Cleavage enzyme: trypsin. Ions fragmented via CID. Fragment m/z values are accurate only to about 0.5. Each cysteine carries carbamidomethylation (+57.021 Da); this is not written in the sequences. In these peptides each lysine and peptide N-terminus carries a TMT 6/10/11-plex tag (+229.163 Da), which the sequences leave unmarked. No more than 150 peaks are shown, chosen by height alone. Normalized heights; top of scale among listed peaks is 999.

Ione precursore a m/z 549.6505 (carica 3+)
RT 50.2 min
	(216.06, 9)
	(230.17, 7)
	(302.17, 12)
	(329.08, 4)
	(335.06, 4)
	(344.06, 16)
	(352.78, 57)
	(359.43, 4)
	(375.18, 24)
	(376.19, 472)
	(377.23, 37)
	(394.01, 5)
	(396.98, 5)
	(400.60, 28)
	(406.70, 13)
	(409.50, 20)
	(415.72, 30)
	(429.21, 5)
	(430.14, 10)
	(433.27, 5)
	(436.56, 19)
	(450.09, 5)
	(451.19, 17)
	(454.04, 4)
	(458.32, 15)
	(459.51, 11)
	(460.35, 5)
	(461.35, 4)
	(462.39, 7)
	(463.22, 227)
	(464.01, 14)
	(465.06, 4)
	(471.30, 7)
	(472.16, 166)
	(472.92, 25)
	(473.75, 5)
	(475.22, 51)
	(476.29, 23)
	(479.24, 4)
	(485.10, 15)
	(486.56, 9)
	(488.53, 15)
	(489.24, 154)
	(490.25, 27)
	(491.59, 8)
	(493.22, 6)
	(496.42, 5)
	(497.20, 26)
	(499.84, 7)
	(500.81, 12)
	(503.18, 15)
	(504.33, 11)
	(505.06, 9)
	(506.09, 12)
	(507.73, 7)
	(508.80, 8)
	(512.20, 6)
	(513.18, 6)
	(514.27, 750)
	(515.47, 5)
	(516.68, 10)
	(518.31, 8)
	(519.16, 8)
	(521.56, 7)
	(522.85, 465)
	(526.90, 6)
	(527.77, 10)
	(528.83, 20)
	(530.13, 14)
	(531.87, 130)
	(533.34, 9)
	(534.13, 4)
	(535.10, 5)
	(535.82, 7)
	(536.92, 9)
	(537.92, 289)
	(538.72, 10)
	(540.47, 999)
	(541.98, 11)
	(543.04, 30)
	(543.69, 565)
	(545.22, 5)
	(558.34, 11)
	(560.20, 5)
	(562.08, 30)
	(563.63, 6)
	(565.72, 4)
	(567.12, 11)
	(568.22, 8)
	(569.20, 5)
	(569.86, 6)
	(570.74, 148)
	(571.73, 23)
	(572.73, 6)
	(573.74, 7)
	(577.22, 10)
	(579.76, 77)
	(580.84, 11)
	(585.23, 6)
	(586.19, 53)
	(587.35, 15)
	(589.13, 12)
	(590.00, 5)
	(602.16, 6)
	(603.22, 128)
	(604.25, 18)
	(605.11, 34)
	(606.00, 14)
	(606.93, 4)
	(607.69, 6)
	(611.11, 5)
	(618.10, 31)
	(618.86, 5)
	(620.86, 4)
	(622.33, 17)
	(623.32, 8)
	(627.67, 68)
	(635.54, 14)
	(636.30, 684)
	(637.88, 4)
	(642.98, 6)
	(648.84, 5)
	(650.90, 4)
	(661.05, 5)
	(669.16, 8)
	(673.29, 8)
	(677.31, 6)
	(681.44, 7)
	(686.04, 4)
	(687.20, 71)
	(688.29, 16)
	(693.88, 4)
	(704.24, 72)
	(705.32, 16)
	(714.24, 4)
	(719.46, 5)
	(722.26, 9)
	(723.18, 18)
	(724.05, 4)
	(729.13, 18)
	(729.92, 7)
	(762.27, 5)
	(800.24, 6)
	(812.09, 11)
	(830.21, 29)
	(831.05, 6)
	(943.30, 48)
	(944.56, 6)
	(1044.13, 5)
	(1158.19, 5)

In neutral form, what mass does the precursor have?
With 1.00728 as the proton mass, (m/z − 1.00728) × 3 = 1645.930 Da.

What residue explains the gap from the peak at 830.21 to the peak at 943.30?
Observed difference: 113.09. Matching residue: leucine or isoleucine (L/I). Residue mass: 113.08.

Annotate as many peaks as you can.
mz,ion
376.19,y1
489.24,y2
603.22,y3
704.24,y4
352.78,y4++
830.21,b6
415.72,b6++
943.30,b7
522.85,b8++
579.76,b9++
636.30,b10++
586.19,y3-NH3
687.20,y4-NH3
463.22,b7-H2O++
570.74,b9-H2O++
475.22,a3
472.16,b7++ or y2-NH3
543.69,precursor-H2O+++
377.23,y1 13C
490.25,y2 13C
587.35,y3-NH3 13C
604.25,y3 13C
688.29,y4-NH3 13C
705.32,y4 13C
831.05,b6 13C

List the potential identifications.
EGSPETLTNLK [0.99]